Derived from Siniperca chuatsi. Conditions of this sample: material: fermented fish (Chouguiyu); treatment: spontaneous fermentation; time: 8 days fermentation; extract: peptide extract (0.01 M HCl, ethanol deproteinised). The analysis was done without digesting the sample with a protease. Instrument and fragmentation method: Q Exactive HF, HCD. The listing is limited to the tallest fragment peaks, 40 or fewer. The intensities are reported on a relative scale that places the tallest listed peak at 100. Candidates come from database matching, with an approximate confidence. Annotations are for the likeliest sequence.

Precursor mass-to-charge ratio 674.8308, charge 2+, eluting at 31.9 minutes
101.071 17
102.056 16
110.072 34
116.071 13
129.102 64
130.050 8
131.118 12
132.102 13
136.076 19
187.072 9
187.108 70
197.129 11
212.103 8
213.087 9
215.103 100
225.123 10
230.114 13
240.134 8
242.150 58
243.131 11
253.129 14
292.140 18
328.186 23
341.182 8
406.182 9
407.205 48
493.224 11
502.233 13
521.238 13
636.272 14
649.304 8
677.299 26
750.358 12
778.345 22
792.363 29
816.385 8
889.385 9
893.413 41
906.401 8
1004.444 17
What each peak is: immonium Q at 101.071 | immonium H at 110.072 | y1 at 116.071 | a2 at 187.108 | int NP at 212.103 | b2 at 215.103 | int QT at 230.114 | int IQ at 242.150 | y2 at 253.129 | y3-H2O at 292.140 | b3 at 328.186 | int NPGH at 406.182 | y4 at 407.205 | y10-H2O++ at 502.233 | y6 at 636.272 | y8 at 792.363 | y9 at 893.413 | y10-NH3 at 1004.444
Candidate: DVIQTGVDNPGHP (99%)
Molecular formula: C57H89N17O21
Monoisotopic mass: 1347.6419 Da
Matched intensity: 63%
Cleavages seen: 8 of 12
Protein match: creatine kinase (C7ASM1)
Location: 55-67
Order not fixed by the main ion series: D1-V2, G6-V7, D8-N9, P10-G11